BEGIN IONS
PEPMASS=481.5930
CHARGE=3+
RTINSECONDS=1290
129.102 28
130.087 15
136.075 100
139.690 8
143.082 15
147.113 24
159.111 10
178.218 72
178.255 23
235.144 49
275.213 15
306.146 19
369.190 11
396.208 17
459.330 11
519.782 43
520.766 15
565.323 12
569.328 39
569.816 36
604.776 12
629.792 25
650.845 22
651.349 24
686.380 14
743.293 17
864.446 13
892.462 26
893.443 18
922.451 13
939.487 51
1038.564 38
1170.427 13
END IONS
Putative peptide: AAYVGGSDLQALKK with a sodium ion in place of a proton (+21.982 Da) (unlocalised) (0.90)
Neutral mass: 1441.757 Da
Ions assigned: 129.102: y1-H2O, 130.087: y1-NH3, 136.075: immonium Y, 143.082: b2, 147.113: y1, 275.213: y2, 306.146: b3, 459.330: y4, 519.782: y10^2+, 650.845: y12^2+, 651.349: y12^2+ 13C, 743.293: b8, 1038.564: y10

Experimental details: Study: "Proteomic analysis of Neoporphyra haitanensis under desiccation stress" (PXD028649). Derived from Pyropia haitanensis. Sample details: material: thalli; treatment: hydrated (control). The proteins underwent trypsin digestion. Mass spectrometer: Orbitrap Fusion Lumos. Fragmentation method: HCD.